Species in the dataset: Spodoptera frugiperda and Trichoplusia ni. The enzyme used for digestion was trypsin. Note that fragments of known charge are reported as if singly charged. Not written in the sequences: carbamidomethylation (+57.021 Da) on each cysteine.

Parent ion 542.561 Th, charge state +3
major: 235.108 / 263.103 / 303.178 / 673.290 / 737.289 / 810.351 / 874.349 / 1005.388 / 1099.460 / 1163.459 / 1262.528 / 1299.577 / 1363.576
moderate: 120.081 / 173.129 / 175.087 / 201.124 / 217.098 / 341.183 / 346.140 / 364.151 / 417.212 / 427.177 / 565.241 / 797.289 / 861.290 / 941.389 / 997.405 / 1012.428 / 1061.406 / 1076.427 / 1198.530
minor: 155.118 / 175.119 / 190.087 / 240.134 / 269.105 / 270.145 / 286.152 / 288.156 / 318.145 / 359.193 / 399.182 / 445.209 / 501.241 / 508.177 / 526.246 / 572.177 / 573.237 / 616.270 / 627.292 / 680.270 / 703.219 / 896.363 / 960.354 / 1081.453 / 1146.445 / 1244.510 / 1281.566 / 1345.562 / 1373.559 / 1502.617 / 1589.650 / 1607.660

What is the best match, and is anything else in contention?
DFTVSAMHGDM[Oxidation]DQR
Probability correct: 99%

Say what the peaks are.
120.081 imm. F, 173.129 int. TV-CO, 175.119 y1, 201.124 int. TV, 235.108 a2, 263.103 b2, 269.105 int. MH, 270.145 int. TVS-H2O, 286.152 y2-NH3, 288.156 int. TVS, 303.178 y2, 346.140 b3-H2O, 359.193 int. TVSA, 364.151 b3, 427.177 int. SAMH, 445.209 b4-H2O, 501.241 y4-CH4SO, 565.241 y4, 616.270 y5-CH4SO, 673.290 y12-H2O++, 680.270 y5, 737.289 y6, 810.351 y7-CH4SO, 874.349 y7, 941.389 y8-CH4SO, 1005.388 y8, 1012.428 y9-CH4SO, 1076.427 y9, 1099.460 y10-CH4SO, 1163.459 y10, 1198.530 y11-CH4SO, 1244.510 y11-H2O, 1262.528 y11, 1299.577 y12-CH4SO, 1345.562 y12-H2O, 1363.576 y12

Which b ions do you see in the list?
b2 and b3.

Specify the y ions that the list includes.
y1, y2, y4, y5, y6, y7, y8, y9, y10, y11 and y12.

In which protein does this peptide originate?
Eukaryotic initiation factor 4A (LOC118273207, A0A2H1WDX4, Spodoptera frugiperda), residues 311 to 324; the same sequence is also encoded elsewhere (other genes: 2).

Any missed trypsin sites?
No site was missed.